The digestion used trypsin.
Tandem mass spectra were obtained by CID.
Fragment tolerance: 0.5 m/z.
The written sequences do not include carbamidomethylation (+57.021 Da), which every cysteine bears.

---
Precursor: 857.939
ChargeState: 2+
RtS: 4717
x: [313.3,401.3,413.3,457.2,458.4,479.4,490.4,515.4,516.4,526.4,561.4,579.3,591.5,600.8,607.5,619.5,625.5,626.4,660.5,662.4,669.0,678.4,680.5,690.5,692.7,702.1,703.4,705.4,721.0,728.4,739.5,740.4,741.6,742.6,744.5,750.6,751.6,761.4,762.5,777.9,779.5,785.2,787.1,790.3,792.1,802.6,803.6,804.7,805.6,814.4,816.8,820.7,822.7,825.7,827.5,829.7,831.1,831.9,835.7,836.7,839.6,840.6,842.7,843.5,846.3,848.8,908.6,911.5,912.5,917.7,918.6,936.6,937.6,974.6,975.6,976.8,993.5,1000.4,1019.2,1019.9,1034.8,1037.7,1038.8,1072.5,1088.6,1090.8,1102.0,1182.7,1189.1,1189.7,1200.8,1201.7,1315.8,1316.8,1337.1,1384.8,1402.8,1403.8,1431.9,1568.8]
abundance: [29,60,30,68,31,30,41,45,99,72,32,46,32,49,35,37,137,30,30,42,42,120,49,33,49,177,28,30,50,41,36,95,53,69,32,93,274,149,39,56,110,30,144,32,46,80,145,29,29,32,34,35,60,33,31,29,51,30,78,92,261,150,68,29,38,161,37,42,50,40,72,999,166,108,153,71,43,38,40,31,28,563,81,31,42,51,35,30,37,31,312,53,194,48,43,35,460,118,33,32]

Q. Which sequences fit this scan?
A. AAAVSDYTPVDVLEHK
Est. probability: 0.99

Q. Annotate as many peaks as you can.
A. b4 313.3, y3 413.3, b6 515.4, y4 526.4, y5-H2O 607.5, y5 625.5, y5 iso1 626.4, b7-H2O 660.5, b7 678.4, y12^2 702.1, y6 740.4, y13^2 751.6, b8-H2O 761.4, b8-H2O iso1 762.5, b8 779.5, y14^2 787.1, y7 839.6, y7 iso1 840.6, precursor-H2O^2 848.8, y8-H2O 918.6, y8 936.6, y8 iso1 937.6, b10 975.6, y9 1037.7, y9 iso1 1038.8, y10-H2O 1182.7, b12 1189.7, y10 1200.8, y10 iso1 1201.7, y11 1315.8, y11 iso1 1316.8, y12-H2O 1384.8, y12 1402.8, y12 iso1 1403.8, b14 1431.9, b15 1568.8